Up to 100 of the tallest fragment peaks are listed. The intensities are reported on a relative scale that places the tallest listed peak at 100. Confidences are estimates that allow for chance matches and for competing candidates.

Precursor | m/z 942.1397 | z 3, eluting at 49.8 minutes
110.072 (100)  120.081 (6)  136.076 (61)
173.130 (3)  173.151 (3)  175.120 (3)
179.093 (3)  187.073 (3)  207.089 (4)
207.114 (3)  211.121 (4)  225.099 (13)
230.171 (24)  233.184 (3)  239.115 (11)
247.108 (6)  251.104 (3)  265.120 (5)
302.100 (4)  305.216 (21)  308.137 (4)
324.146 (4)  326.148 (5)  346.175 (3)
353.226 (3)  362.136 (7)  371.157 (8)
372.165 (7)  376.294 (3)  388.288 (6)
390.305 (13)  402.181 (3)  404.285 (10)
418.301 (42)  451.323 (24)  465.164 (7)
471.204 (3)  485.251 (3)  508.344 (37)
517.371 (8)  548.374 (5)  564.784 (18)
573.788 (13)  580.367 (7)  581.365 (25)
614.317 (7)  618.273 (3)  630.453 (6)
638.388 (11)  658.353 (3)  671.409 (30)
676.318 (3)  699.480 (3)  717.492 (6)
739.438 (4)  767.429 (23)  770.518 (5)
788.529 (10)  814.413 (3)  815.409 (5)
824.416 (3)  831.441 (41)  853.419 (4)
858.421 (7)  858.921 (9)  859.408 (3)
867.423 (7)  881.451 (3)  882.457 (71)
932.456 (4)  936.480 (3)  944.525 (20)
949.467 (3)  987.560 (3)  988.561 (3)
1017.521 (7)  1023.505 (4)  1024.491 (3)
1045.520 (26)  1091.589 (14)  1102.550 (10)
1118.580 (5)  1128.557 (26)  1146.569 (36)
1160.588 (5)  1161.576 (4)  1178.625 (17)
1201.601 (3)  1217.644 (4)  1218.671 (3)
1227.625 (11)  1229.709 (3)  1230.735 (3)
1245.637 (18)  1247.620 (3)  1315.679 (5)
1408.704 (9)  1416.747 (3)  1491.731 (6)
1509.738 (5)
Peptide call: (+304.21)-LYGEDYTVYTHSFLC(+57.02)YGK(+304.21) - 0.90
Modifications: a TMTpro tag on the N-terminus, carbamidomethylation on C15 and a TMTpro tag on K18
Calculated monoisotopic mass: 2823.4075 Da
Precursor error: -3.6 ppm
Cleavages seen: 17 of 17
Protein: Ectonucleoside triphosphate diphosphohydrolase 1 (Entpd1, P55772)
Protein positions: 240-257
Protein's organism: Mus musculus
Order not fixed by the main ion series: none
Ions assigned: 110.072 -> immonium H, 120.081 -> immonium F, 136.076 -> immonium Y, 187.073 -> internal GE, 207.089 -> internal HS-H2O, 211.121 -> internal TH-CO, 225.099 -> internal HS, 239.115 -> internal TH, 247.108 -> internal YT-H2O, 265.120 -> internal YT, 302.100 -> internal GED, 305.216 -> tag ion, 308.137 -> internal THS-H2O, 326.148 -> internal THS, 372.165 -> internal HSF, 390.305 -> a(1), 402.181 -> internal YTH, 418.301 -> b(1), 451.323 -> y(1), 465.164 -> internal YGED, 485.251 -> internal HSFL, 508.344 -> y(2), 581.365 -> b(2), 638.388 -> b(3), 671.409 -> y(3), 739.438 -> a(4), 767.429 -> b(4), 814.413 -> y(4)-NH3, 831.441 -> y(4), 858.421 -> b(12)-H2O^2, 858.921 -> b(12)-H2O^2 iso1, 867.423 -> b(12)^2, 881.451 -> y(12)-H2O^2, 882.457 -> b(5), 936.480 -> p-NH3^3, 944.525 -> y(5), 1017.521 -> a(6), 1045.520 -> b(6), 1091.589 -> y(6), 1118.580 -> a(7), 1128.557 -> b(7)-H2O, 1146.569 -> b(7), 1178.625 -> y(7), 1217.644 -> a(8), 1227.625 -> b(8)-H2O, 1245.637 -> b(8), 1315.679 -> y(8), 1408.704 -> b(9), 1491.731 -> b(10)-H2O, 1509.738 -> b(10)

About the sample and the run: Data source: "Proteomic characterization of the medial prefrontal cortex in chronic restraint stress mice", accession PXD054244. The sample material stems from Mus musculus. Sample conditions: material: medial prefrontal cortex. The peptides come from proteins digested with trypsin. Measurements were performed with Orbitrap Fusion Lumos as the instrument.